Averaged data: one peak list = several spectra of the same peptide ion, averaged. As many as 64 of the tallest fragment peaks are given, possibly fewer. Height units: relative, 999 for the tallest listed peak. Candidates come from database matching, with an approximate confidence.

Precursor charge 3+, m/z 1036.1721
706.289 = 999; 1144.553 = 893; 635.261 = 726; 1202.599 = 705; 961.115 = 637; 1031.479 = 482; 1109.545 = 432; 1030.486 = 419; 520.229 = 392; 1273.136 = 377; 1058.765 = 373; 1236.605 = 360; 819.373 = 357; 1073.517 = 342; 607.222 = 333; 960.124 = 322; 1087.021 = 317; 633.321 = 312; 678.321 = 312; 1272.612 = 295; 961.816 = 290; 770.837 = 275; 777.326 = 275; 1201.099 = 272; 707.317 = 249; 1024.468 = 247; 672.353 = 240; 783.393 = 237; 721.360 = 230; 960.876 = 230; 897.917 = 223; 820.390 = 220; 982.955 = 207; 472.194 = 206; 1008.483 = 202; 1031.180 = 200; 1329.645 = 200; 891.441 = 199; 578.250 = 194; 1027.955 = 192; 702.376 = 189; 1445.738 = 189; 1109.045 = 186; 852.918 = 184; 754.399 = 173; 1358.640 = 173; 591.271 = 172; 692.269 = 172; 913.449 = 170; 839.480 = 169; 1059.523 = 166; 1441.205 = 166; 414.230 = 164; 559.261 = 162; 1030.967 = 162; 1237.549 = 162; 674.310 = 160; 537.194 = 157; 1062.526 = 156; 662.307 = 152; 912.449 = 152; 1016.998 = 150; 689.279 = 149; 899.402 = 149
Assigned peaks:
y4: 414.230
y6: 678.321
y8: 912.449
y9: 1059.523
y20^2: 1073.517
y21^2: 1109.045
y22^2: 1144.553
y23^2: 1201.099
y24^2: 1236.605
y26^2: 1329.645
y28^3: 960.124
b6: 635.261
b7: 706.289
b8: 819.373
b16^2: 770.837
b17^2: 820.390
b21^2: 1024.468
precursor-17^3: 1030.486
y8 M+1: 913.449
y21^2 M+1: 1109.545
Proposed peptides:
#1 VEYGDAAIAADQAGAHVISHAFPHTYGQPL, probable
Modifications: none
Molecular formula: C140H204N38O43
Monoisotopic mass: 3105.4944 Da
Explained intensity: 40%
Residues the ladder does not order: V1-E2, Y3-G4, D5-A6, D11-H16, I18-A21, P23-H24, T25-Y26, G27-L30

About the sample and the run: The sample originates from Zea mays. The peptide ions were fragmented by CID.